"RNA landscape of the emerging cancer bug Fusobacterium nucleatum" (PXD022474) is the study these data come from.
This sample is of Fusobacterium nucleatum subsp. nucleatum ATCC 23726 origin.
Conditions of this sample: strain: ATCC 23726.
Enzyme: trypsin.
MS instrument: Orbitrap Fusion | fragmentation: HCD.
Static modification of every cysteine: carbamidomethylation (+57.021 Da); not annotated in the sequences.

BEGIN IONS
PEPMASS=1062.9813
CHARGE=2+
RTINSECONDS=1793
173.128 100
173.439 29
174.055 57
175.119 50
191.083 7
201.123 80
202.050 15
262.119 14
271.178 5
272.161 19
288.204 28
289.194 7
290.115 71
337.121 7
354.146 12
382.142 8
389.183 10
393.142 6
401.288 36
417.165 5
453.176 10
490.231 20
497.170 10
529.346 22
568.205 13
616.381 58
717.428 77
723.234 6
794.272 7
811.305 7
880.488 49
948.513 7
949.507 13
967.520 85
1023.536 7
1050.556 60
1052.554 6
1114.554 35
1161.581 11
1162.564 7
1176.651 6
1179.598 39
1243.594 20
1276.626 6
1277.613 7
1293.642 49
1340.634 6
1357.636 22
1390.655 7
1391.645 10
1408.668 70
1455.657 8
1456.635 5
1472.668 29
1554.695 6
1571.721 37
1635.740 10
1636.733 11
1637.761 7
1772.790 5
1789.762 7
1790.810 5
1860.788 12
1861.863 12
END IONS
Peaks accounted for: y1 (175.12) | y2 (288.20) | y3 (401.29) | y4 (529.35) | y5 (616.38) | y6 (717.43) | y7 (880.49) | y8 (967.52) | y9 (1114.55) | y10 (1243.59) | y11 (1357.64) | y12 (1472.67) | y13 (1635.74) | b2 (201.12) | b3 (272.16) | b4 (490.23) | y2-NH3 (271.18) | y8-H2O (949.51) | y9-CH4SO (1050.56) | y10-CH4SO (1179.60) | y11-CH4SO (1293.64) | y11-NH3 (1340.63) | y12-CH4SO (1408.67) | y12-NH3 (1455.66) | a2 (173.13) | int AW[Dioxidation]-CO (262.12) | int AW[Dioxidation] (290.12) | int W[Dioxidation]Y-CO (354.15) | int W[Dioxidation]Y (382.14) | int VAW[Dioxidation] (389.18) | int YDN (393.14) | int AW[Dioxidation]Y (453.18) | int W[Dioxidation]YD (497.17) | int AW[Dioxidation]YD (568.21) | y13 M+1 (1636.73)
Proposed peptide: TVAW[Dioxidation]YDNEM[Oxidation]SYTSQLIR (90%)
Modifications: dioxidation on W4 and oxidation on M9; Chemical formula: C92H137N23O33S; Monoisotopic mass: 2123.9470 Da; Source protein: Glyceraldehyde-3-phosphate dehydrogenase (gap, D5RAR0); Position in protein: 309-325; Species: Fusobacterium nucleatum; Observed mass: 2123.948 Da